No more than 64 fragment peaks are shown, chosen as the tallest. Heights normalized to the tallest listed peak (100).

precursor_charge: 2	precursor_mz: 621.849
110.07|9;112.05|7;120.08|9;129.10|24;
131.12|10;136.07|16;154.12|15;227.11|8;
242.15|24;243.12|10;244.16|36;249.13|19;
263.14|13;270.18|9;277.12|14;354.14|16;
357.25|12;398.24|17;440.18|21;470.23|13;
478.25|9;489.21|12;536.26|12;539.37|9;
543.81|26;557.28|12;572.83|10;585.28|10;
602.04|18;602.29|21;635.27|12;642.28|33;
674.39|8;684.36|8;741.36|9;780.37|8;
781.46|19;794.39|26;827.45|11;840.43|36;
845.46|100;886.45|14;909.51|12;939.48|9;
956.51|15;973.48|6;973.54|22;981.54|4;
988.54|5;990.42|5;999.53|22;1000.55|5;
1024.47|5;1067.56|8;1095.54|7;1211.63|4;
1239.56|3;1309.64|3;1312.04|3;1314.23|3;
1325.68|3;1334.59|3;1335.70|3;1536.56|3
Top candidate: GVLQGNAM[Oxidation]VLPK, firm
Formula: C54H95N15O16S | Calculated monoisotopic mass: 1241.6802 Da | Share of listed intensity explained: 33% | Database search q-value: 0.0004 | Neutral mass: 1241.683 Da | Stretches of unproven order: G1-V2, G5-N6, A7-V9, P11-K12
Explained peaks:
110.07|9 (unassigned);112.05|7 (unassigned);120.08|9 (unassigned);129.10|24 (a2);
131.12|10 (unassigned);136.07|16 (unassigned);154.12|15 (unassigned);227.11|8 (unassigned);
242.15|24 (unassigned);243.12|10 (unassigned);244.16|36 (y2);249.13|19 (unassigned);
263.14|13 (unassigned);270.18|9 (b3);277.12|14 (unassigned);354.14|16 (unassigned);
357.25|12 (y3);398.24|17 (b4);440.18|21 (unassigned);470.23|13 (unassigned);
478.25|9 (unassigned);489.21|12 (unassigned);536.26|12 (unassigned);539.37|9 (unassigned);
543.81|26 (y10^2);557.28|12 (unassigned);572.83|10 (unassigned);585.28|10 (unassigned);
602.04|18 (unassigned);602.29|21 (unassigned);635.27|12 (unassigned);642.28|33 (unassigned);
674.39|8 (y6);684.36|8 (unassigned);741.36|9 (unassigned);780.37|8 (unassigned);
781.46|19 (y8-CH4SO);794.39|26 (unassigned);827.45|11 (unassigned);840.43|36 (unassigned);
845.46|100 (y8);886.45|14 (b9);909.51|12 (unassigned);939.48|9 (unassigned);
956.51|15 (unassigned);973.48|6 (unassigned);973.54|22 (unassigned);981.54|4 (unassigned);
988.54|5 (unassigned);990.42|5 (unassigned);999.53|22 (b10);1000.55|5 (unassigned);
1024.47|5 (unassigned);1067.56|8 (unassigned);1095.54|7 (unassigned);1211.63|4 (unassigned);
1239.56|3 (unassigned);1309.64|3 (unassigned);1312.04|3 (unassigned);1314.23|3 (unassigned);
1325.68|3 (unassigned);1334.59|3 (unassigned);1335.70|3 (unassigned);1536.56|3 (unassigned)

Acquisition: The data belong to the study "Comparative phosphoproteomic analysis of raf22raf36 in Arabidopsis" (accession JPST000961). The specimen is from Arabidopsis thaliana. Cleavage enzyme: trypsin. The mass spectrometer was TripleTOF 5600.